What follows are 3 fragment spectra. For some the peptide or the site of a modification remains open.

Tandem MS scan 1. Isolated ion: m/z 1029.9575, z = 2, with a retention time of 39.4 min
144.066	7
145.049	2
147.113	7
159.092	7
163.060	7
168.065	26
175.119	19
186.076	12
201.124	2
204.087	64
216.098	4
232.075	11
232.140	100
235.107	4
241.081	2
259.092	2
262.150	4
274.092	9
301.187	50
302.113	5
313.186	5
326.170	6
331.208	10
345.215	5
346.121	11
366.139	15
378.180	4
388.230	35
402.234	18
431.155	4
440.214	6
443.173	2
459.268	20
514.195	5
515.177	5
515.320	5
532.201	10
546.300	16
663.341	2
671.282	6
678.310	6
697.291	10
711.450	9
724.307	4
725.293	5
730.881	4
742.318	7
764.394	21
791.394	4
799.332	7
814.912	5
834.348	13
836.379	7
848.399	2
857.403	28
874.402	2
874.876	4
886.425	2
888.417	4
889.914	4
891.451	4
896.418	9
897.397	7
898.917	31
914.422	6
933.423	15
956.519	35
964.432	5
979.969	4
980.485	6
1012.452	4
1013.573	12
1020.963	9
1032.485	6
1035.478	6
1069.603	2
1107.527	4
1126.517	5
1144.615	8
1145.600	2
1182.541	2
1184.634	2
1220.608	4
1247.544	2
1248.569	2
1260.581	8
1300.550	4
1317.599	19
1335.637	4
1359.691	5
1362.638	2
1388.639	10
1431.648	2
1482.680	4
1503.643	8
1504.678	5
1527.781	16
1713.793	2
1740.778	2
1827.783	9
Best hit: AC[Carbamidomethyl]NPLDAGPMVVHC[Trioxidation]SAGVGR
P(correct): 90%
Fragment annotation:
m/z 175.119: y1+
m/z 216.098: int. SAG
m/z 232.075: b2+
m/z 232.140: y2+
m/z 326.170: int. PLD
m/z 331.208: y3+
m/z 346.121: b3+
m/z 388.230: y4+
m/z 440.214: int. NPLD
m/z 443.173: b4+
m/z 459.268: y5+
m/z 546.300: y6+
m/z 671.282: b6+
m/z 697.291: y7+
m/z 724.307: b7-H2O+
m/z 725.293: b7-NH3+
m/z 742.318: b7+
m/z 799.332: b8+
m/z 834.348: y8+
m/z 848.399: y17-H2O++
m/z 857.403: y17++
m/z 914.422: y18++
m/z 933.423: y9+
m/z 1020.963: p-H2O++
m/z 1032.485: y10+
m/z 1126.517: b11+
m/z 1260.581: y12+
m/z 1317.599: y13+
m/z 1362.638: b13+
m/z 1388.639: y14+
m/z 1713.793: y17+
m/z 1827.783: b18+

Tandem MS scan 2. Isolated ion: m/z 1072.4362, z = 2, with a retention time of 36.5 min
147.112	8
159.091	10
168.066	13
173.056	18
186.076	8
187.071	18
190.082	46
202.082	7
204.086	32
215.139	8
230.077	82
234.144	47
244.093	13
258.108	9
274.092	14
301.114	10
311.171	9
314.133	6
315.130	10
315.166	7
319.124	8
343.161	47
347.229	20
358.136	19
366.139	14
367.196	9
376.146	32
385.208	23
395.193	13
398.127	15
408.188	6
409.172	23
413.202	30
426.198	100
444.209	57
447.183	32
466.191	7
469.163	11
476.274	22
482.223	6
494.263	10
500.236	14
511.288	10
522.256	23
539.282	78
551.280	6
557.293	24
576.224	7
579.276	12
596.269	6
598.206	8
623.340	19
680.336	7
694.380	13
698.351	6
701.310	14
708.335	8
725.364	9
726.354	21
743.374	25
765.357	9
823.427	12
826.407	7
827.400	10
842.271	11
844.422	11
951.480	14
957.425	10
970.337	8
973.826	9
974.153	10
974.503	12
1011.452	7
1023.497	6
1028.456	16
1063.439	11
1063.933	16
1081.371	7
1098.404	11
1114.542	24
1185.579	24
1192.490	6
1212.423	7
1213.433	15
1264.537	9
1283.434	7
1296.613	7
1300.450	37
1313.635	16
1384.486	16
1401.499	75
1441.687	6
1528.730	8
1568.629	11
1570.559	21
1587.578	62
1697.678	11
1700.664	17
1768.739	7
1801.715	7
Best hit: DNLTLWTSDQQDEEAGEGN and a sodium ion in place of a proton (+21.982 Da), position not fixed by the fragments
P(correct): 90%
Fragment annotation:
m/z 159.091: immonium W
m/z 173.056: y2-NH3+
m/z 187.071: int. GE
m/z 190.082: y2+
m/z 202.082: a2+
m/z 215.139: int. LT
m/z 230.077: b2+
m/z 244.093: int. DQ
m/z 258.108: int. EAG
m/z 301.114: y3-H2O+
m/z 315.130: int. AGEG
m/z 315.166: a3+
m/z 319.124: y3+
m/z 343.161: b3+
m/z 358.136: y4-H2O+
m/z 376.146: y4+
m/z 426.198: b4-H2O+
m/z 444.209: b4+
m/z 447.183: y5+
m/z 539.282: b5-H2O+
m/z 557.293: b5+
m/z 576.224: y6+
m/z 725.364: b6-H2O+
m/z 743.374: b6+
m/z 826.407: b7-H2O+
m/z 827.400: b7-NH3+
m/z 842.271: y8+
m/z 844.422: b7+
m/z 970.337: y9+
m/z 1028.456: b9-H2O+
m/z 1063.439: p-H2O++
m/z 1063.933: p-NH3++
m/z 1081.371: y10-NH3+
m/z 1098.404: y10+
m/z 1213.433: y11+
m/z 1283.434: y12-NH3+
m/z 1300.450: y12+
m/z 1384.486: y13-NH3+
m/z 1401.499: y13+
m/z 1568.629: b13+
m/z 1570.559: y14-NH3+
m/z 1587.578: y14+
m/z 1697.678: b14+
m/z 1700.664: y15+
m/z 1768.739: b15+
m/z 1801.715: y16+

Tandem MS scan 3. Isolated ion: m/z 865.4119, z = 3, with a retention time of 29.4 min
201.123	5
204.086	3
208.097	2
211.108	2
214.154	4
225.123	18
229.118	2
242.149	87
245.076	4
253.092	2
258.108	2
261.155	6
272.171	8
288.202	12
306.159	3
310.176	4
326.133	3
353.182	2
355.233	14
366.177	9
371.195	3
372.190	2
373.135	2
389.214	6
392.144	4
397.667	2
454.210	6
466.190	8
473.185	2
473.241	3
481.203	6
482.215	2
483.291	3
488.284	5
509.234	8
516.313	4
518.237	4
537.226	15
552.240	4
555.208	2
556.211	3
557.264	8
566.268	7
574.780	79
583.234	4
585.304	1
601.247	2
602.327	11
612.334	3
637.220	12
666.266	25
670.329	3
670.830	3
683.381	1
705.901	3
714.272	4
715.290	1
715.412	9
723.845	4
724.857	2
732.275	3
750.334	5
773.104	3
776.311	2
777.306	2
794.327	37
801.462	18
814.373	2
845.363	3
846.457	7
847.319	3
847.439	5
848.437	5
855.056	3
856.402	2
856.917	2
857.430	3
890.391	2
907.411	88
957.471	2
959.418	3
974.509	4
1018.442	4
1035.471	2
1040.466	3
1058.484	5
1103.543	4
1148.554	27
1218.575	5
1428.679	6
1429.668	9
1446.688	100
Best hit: NYTQEASLGALQNLTAGSGPM[Oxidation]PTSVA
P(correct): 60%
Fragment annotation:
m/z 242.149: int. LGA
m/z 355.233: int. LGAL
m/z 776.311: b7-H2O+
m/z 777.306: b7-NH3+
m/z 794.327: b7+
m/z 890.391: b8-NH3+
m/z 907.411: b8+
m/z 1018.442: b10-NH3+
m/z 1035.471: b10+
m/z 1148.554: b11+
m/z 1428.679: y15-H2O+
m/z 1429.668: y15-NH3+
m/z 1446.688: y15+

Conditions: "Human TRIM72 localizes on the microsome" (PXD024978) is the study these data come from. The sample analysed here came from Homo sapiens. Streptactin affinity purification of 2xStrep-TRIM72 from HEK293T, Superose 6 SEC; microvesicle fraction lysed in SDS, FASP trypsin digest; nano-LC C18 Q Exactive top10 DDA; SEQUEST search of human UniProt. Sample conditions: strain: HEK293T; material: TRIM72-bound microvesicle fraction (size exclusion chromatography); genotype: overexpression of 2xStrep-tagged human TRIM72; time: 48 h after transfection; extract: streptactin affinity purification and size exclusion fraction, FASP digest. The protease used was trypsin. Mass spectrometer Q Exactive, fragmentation HCD.